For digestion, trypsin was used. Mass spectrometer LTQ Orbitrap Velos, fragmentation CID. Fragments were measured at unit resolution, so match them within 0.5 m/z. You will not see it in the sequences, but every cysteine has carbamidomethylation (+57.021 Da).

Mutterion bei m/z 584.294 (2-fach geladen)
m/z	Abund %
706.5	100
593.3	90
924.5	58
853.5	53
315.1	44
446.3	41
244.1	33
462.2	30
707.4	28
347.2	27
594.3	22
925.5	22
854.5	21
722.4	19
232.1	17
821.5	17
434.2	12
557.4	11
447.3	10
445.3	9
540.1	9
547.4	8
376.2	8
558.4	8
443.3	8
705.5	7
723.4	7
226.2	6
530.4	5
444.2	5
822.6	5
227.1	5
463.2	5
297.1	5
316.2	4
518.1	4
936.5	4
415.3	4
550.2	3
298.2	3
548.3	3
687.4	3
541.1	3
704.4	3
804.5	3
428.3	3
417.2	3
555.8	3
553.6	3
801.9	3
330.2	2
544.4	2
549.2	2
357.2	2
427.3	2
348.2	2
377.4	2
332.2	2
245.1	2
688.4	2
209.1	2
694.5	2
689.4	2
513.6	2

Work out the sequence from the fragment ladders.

Given a precursor m/z of 584.294 and a charge of 2+, the neutral mass equals 1166.573 Da.

y ions in order from the C-terminus, measured from water plus a proton (19.018):
y2 232.1: +213.1 = a gap that may be G + R, or N + V (this step gives no order)
y3 347.2: +115.1 = D
y4 446.3: +99.1 = V
y5 593.3: +147.0 = F
y6 706.5: +113.2 = L/I
y7 853.5: +147.0 = F
y8 924.5: +71.0 = A
Last y ion to whole peptide (MH+): 243.1 = a gap that may be D + K/Q, or E + N, or G + W, or R + S (this step gives no order)

The b-ion series, read from the N-terminus, with a start of 1.007 (one proton):
b2 244.1: +243.1 = a gap that may be D + K/Q, or E + N, or G + W, or R + S (this step gives no order)
b3 315.1: +71.0 = A
b4 462.2: +147.1 = F
b6 722.4: +260.2 = a gap that may be E + M, or F + L/I, or L/I + M(+15.99), or P + Y (this step gives no order)
b7 821.5: +99.1 = V
b8 936.5: +115.0 = D
Gap between the last b ion and the whole peptide (MH+, less water): 213.1 = a gap that may be G + R, or N + V (this step gives no order)

Partial sequence: [gap 243.1]AFLFVD[gap 213.1]. Any L could be I.

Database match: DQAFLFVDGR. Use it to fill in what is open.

243.1 = DQ (calculated 243.086)
213.1 = GR (calculated 213.123)
Whole peptide: calculated 1166.572 Da, measured 1166.573.

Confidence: high
Peak annotations:
* 226.2 = b2-H2O
* 232.1 = y2
* 244.1 = b2
* 297.1 = b3-H2O
* 315.1 = b3
* 330.2 = y3-NH3
* 347.2 = y3
* 427.3 = y7²⁺
* 428.3 = y4-H2O
* 434.2 = a4
* 445.3 = b4-NH3
* 446.3 = y4
* 447.3 = y4+i
* 462.2 = b4
* 463.2 = b4+i
* 547.4 = a5
* 557.4 = b5-H2O
* 593.3 = y5
* 594.3 = y5+i
* 704.4 = b6-H2O
* 706.5 = y6
* 707.4 = y6+i
* 722.4 = b6
* 723.4 = b6+i
* 804.5 = b7-NH3
* 821.5 = b7
* 822.6 = b7+i
* 853.5 = y7
* 854.5 = y7+i
* 924.5 = y8
* 925.5 = y8+i
* 936.5 = b8